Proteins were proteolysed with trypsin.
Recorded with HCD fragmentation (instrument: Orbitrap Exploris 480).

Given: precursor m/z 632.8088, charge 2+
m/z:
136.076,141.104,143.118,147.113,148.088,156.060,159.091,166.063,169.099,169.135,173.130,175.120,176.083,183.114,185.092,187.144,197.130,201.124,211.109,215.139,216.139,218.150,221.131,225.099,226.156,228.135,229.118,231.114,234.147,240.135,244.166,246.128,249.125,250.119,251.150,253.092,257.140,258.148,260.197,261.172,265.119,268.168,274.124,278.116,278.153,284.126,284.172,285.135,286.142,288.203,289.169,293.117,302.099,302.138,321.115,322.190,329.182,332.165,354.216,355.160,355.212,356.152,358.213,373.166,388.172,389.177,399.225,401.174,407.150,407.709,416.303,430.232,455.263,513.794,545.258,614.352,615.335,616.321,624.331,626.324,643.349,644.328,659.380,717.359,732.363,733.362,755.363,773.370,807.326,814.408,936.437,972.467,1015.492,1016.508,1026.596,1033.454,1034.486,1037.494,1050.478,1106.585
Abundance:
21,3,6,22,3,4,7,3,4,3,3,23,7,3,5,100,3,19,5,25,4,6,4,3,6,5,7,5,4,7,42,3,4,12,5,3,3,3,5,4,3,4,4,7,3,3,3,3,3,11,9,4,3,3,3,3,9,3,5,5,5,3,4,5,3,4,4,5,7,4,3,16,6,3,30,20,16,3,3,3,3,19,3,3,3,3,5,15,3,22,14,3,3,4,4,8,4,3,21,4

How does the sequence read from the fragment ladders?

Precursor m/z = 632.8088, charge = 2+, neutral mass = 1263.603 Da.

Series: y; read from: C-terminus; start: water plus a proton (19.018):
y1 147.113: +128.095 = K
y2 244.166: +97.053 = P
y? 430.232: +186.066 = possibly W, or A + D, or E + G
y? 545.258: +115.026 = possibly D
y? 644.328: +99.070 = V
y? 773.370: +129.042 = E
y? 936.437: +163.067 = Y
y? 1050.478: +114.041 = N
The last y ion falls 214.13 short of MH+, which corresponds to possibly L/I + T

The b-ion series, read from the N-terminus, with a start of 1.007 (one proton):
b2 215.139: +214.132 = possibly L/I + T
b3 329.182: +114.043 = N

So far the sequence reads [214.132]NYEV[115.026][186.066]PK, with masses in place of the unread parts.

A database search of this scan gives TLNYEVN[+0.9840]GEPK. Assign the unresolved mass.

The gap of 214.132 is TL, calculated 214.132.
The gap of 115.026 is N[+0.9840], calculated 115.027.
The gap of 186.066 is GE, calculated 186.064.
The whole peptide comes to 1263.598 Da, against 1263.603 measured.

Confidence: 0.99
Marked peaks:
m/z 147.113: y1
m/z 244.166: y2
m/z 430.232: y4
m/z 545.258: y5
m/z 644.328: y6
m/z 773.370: y7
m/z 936.437: y8
m/z 1050.478: y9
m/z 215.139: b2
m/z 329.182: b3
m/z 226.156: y2-H2O
m/z 755.363: y7-H2O
m/z 1033.454: y9-NH3
m/z 197.130: b2-H2O
m/z 187.144: a2
m/z 201.124: int. EV-CO
m/z 211.109: int. EV-H2O
m/z 228.135: int. LN
m/z 229.118: int. EV
m/z 250.119: int. NY-CO
m/z 278.116: int. NY
m/z 284.126: int. GEP
m/z 302.099: int. N[+0.9840]GE
m/z 136.076: imm Y